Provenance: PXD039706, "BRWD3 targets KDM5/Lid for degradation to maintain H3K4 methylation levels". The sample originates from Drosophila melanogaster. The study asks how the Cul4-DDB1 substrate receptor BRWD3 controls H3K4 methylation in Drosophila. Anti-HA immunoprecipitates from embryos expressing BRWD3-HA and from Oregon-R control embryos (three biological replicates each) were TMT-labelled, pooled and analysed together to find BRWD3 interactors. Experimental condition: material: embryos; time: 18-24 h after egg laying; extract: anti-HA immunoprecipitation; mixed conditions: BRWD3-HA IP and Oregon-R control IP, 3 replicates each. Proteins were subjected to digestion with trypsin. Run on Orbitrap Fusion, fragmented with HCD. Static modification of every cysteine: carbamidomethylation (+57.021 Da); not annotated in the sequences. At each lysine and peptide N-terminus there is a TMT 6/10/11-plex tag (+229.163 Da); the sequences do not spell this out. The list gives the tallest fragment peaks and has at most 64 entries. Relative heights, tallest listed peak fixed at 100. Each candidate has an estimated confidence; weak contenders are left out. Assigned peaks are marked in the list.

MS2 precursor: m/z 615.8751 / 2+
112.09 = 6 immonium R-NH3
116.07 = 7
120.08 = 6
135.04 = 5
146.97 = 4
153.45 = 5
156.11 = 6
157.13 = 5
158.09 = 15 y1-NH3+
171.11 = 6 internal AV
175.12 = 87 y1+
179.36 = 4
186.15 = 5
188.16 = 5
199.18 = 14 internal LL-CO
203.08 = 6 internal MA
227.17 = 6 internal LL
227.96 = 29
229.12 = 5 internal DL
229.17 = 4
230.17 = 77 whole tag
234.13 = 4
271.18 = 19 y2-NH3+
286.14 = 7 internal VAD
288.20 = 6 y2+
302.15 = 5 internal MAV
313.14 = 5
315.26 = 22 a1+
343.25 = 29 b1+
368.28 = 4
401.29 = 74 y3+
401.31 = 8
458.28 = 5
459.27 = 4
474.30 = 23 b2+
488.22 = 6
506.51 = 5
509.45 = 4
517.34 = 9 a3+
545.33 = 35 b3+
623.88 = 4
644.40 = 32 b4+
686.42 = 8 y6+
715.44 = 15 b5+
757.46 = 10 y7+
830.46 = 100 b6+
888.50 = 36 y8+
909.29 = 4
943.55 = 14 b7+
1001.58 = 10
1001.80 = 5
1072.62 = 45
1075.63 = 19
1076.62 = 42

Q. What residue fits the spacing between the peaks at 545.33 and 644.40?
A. The gap is 99.07, which matches valine (V), residue mass 99.07.

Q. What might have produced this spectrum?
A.
  IMAVADLLR | confident, 99%

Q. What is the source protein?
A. Rac GTPase-activating protein 1 (tum, Q9N9Z9), residues 98 to 106.

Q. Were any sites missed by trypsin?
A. Missed cleavages: none.